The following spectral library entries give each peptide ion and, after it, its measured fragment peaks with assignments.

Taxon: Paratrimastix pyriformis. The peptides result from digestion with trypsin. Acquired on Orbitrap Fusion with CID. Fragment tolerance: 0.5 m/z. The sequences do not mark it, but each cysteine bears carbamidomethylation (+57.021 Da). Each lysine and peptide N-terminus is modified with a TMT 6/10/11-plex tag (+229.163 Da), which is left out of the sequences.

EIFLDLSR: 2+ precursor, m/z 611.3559
m/z 175.05: 3 = y1
m/z 230.28: 3
m/z 245.16: 3 = y2-NH3
m/z 262.20: 1 = y2
m/z 310.32: 1
m/z 331.27: 4 = a1
m/z 340.32: 2
m/z 357.27: 4 = y3-H2O
m/z 358.21: 3
m/z 359.26: 11 = b1
m/z 375.24: 63 = y3
m/z 376.20: 4 = y3 M+1
m/z 444.35: 1 = a2
m/z 472.27: 8 = b2 or y4-H2O
m/z 473.19: 2
m/z 490.26: 3 = y4
m/z 587.25: 1
m/z 590.30: 2
m/z 591.34: 2
m/z 593.24: 3
m/z 596.26: 1
m/z 602.51: 17 = parent-H2O++
m/z 619.30: 6 = b3
m/z 732.54: 8 = b4
m/z 749.45: 1
m/z 750.39: 7 = y6
m/z 846.43: 1
m/z 847.54: 100 = b5
m/z 863.55: 11 = y7
m/z 960.58: 7 = b6
m/z 992.56: 3
m/z 1029.74: 1
m/z 1047.74: 7 = b7
m/z 1063.66: 3
m/z 1064.64: 3
m/z 1065.60: 4
m/z 1066.66: 12
m/z 1067.73: 7
How sure: 99%

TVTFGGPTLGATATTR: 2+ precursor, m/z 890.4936
m/z 303.27: 6 = a1
m/z 331.26: 26 = b1
m/z 377.24: 5 = y3
m/z 402.35: 14 = a2
m/z 412.31: 10 = b2-H2O
m/z 430.37: 37 = b2
m/z 448.40: 7 = y4
m/z 486.85: 9
m/z 503.37: 7 = a3
m/z 513.24: 16 = b3-H2O
m/z 531.24: 38 = b3
m/z 543.29: 7
m/z 549.20: 5 = y5
m/z 580.29: 9
m/z 606.35: 6
m/z 620.13: 5
m/z 634.20: 10
m/z 650.28: 10 = a4
m/z 660.38: 23 = b4-H2O or y7-NH3
m/z 677.28: 32 = y7
m/z 678.38: 30
m/z 723.60: 9
m/z 735.37: 33 = b5
m/z 790.46: 9 = y8
m/z 792.36: 27 = b6
m/z 794.31: 5
m/z 842.66: 5
m/z 846.45: 7
m/z 850.83: 5
m/z 854.93: 6
m/z 859.40: 22
m/z 860.37: 7
m/z 868.55: 87
m/z 872.57: 12 = b7-NH3
m/z 877.57: 5
m/z 881.60: 89 = parent-H2O++
m/z 972.56: 8 = b8-H2O
m/z 988.61: 32 = y10
m/z 990.50: 14 = b8
m/z 1045.83: 36 = y11
m/z 1048.73: 11
m/z 1058.64: 5
m/z 1075.85: 5
m/z 1085.66: 6
m/z 1102.65: 100 = y12
m/z 1103.83: 30
m/z 1160.83: 8 = b10
m/z 1231.74: 18 = b11
m/z 1249.72: 71 = y13
m/z 1250.86: 10 = y13 M+1
m/z 1306.75: 6
m/z 1332.79: 16 = b12
m/z 1350.80: 83 = y14
m/z 1351.86: 20 = y14 M+1
m/z 1449.93: 36 = y15
m/z 1450.79: 5 = y15 M+1
m/z 1504.72: 5 = b14
m/z 1550.91: 17
m/z 1621.94: 32
m/z 1622.91: 32
m/z 1624.04: 5
m/z 1624.91: 6
m/z 1625.84: 11
m/z 1626.74: 6
How sure: 99%

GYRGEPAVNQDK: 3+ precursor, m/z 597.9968
m/z 230.33: 12
m/z 248.21: 4
m/z 303.73: 5 = b3++
m/z 332.28: 6 = b4++
m/z 358.53: 5
m/z 376.36: 60 = y1
m/z 377.23: 5 = y1 M+1
m/z 382.88: 32
m/z 396.77: 60 = b5++
m/z 436.80: 8
m/z 445.41: 6 = b6++
m/z 466.79: 10
m/z 472.17: 9
m/z 480.81: 23 = b7++
m/z 491.24: 24 = y2
m/z 492.33: 5 = y2 M+1
m/z 493.11: 5
m/z 500.96: 9 = y7++
m/z 516.43: 19
m/z 530.24: 23 = b8++
m/z 538.90: 7
m/z 562.17: 7
m/z 562.88: 4
m/z 564.13: 5
m/z 565.67: 14 = y8++
m/z 573.39: 6
m/z 576.55: 16
m/z 577.45: 6
m/z 578.27: 5
m/z 579.32: 5
m/z 580.89: 5
m/z 583.27: 9
m/z 585.85: 6
m/z 587.42: 33 = b9++
m/z 589.29: 11 = b3-NH3
m/z 592.32: 95 = parent-H2O+++
m/z 619.35: 20 = y3
m/z 637.82: 6
m/z 646.28: 5
m/z 651.38: 17 = b10++
m/z 660.50: 5
m/z 700.03: 6
m/z 708.94: 100 = b11++
m/z 716.32: 8
m/z 717.87: 22
m/z 733.46: 30 = y4
m/z 735.40: 4
m/z 744.25: 5
m/z 773.35: 8
m/z 775.39: 16 = b5-NH3
m/z 781.93: 11
m/z 792.50: 11 = b5
m/z 809.11: 9
m/z 810.21: 22
m/z 817.71: 49
m/z 819.00: 99
m/z 820.85: 6
m/z 832.43: 12 = y5
m/z 943.47: 6
m/z 960.83: 12
m/z 1000.67: 31 = y7
m/z 1001.88: 4
m/z 1031.74: 5
m/z 1059.58: 9 = b8
How sure: 99%

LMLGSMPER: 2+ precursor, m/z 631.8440
m/z 227.21: 11
m/z 230.23: 58
m/z 248.20: 8
m/z 315.35: 25 = a1
m/z 330.29: 9
m/z 343.32: 56 = b1
m/z 358.23: 11
m/z 359.28: 9
m/z 366.08: 7
m/z 376.41: 15
m/z 384.23: 49 = y3-NH3
m/z 401.26: 17 = y3
m/z 446.26: 10 = a2
m/z 473.58: 8
m/z 474.31: 52 = b2
m/z 505.26: 7
m/z 515.64: 10
m/z 532.15: 11
m/z 544.17: 12
m/z 545.31: 13
m/z 546.48: 10
m/z 559.30: 15 = a3
m/z 587.30: 37 = b3
m/z 599.75: 12
m/z 608.28: 7
m/z 610.79: 12
m/z 616.80: 22
m/z 618.31: 10
m/z 619.36: 30 = y5
m/z 620.49: 10 = y5 M+1
m/z 622.96: 66 = parent-H2O++
m/z 644.49: 25 = b4
m/z 668.16: 9
m/z 676.22: 56 = y6
m/z 713.39: 12 = b5-H2O
m/z 717.36: 9
m/z 718.34: 13
m/z 719.45: 9
m/z 731.42: 54 = b5
m/z 789.33: 63 = y7
m/z 823.97: 22
m/z 834.46: 21
m/z 844.40: 39
m/z 848.47: 7
m/z 849.43: 8
m/z 862.56: 92 = b6
m/z 869.13: 7
m/z 870.41: 9
m/z 886.61: 10
m/z 887.55: 7
m/z 903.50: 9
m/z 904.60: 19
m/z 905.69: 11
m/z 920.48: 100 = y8
m/z 1033.61: 35
m/z 1060.53: 7 = a8
m/z 1088.64: 70 = b8
m/z 1089.52: 11 = b8 M+1
m/z 1090.54: 8
m/z 1104.67: 30
m/z 1105.69: 43
m/z 1106.66: 45
m/z 1107.68: 85
m/z 1108.74: 34
How sure: 99%

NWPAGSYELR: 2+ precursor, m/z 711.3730
m/z 230.21: 12
m/z 246.25: 3
m/z 271.26: 5 = y2-NH3
m/z 288.27: 43 = y2
m/z 289.28: 3
m/z 299.30: 3
m/z 316.32: 6 = a1
m/z 344.28: 40 = b1
m/z 412.80: 4
m/z 502.26: 34 = a2
m/z 530.30: 56 = b2
m/z 531.41: 4 = b2 M+1
m/z 580.15: 3
m/z 627.13: 3
m/z 638.16: 3
m/z 649.98: 3
m/z 667.23: 3
m/z 675.47: 4
m/z 679.03: 3
m/z 679.63: 5
m/z 680.84: 6
m/z 688.68: 3
m/z 689.58: 6
m/z 690.29: 6
m/z 693.06: 4
m/z 693.75: 9
m/z 694.89: 4
m/z 696.39: 5
m/z 698.35: 10 = b4
m/z 702.62: 64 = parent-H2O++
m/z 703.74: 4
m/z 724.43: 8 = y6
m/z 755.53: 6 = b5
m/z 790.58: 3
m/z 791.40: 3
m/z 795.30: 7
m/z 824.53: 5 = b6-H2O
m/z 842.42: 12 = b6
m/z 875.40: 3 = y8-NH3
m/z 891.91: 6
m/z 892.52: 100 = y8
m/z 893.79: 8
m/z 977.73: 3
m/z 987.58: 3 = b7-H2O
m/z 1005.55: 9 = b7
m/z 1078.77: 41 = y9
m/z 1105.72: 6
m/z 1106.78: 7
m/z 1116.56: 3 = b8-H2O
m/z 1117.66: 3 = b8-NH3
m/z 1133.79: 4
m/z 1134.68: 86 = b8
m/z 1135.96: 7
m/z 1175.68: 4
m/z 1176.69: 3
m/z 1192.72: 12
m/z 1246.71: 4
m/z 1247.75: 17 = b9
m/z 1249.72: 3
m/z 1263.77: 22
m/z 1264.76: 24
m/z 1265.82: 9
m/z 1266.88: 10
m/z 1267.84: 11
How sure: 99%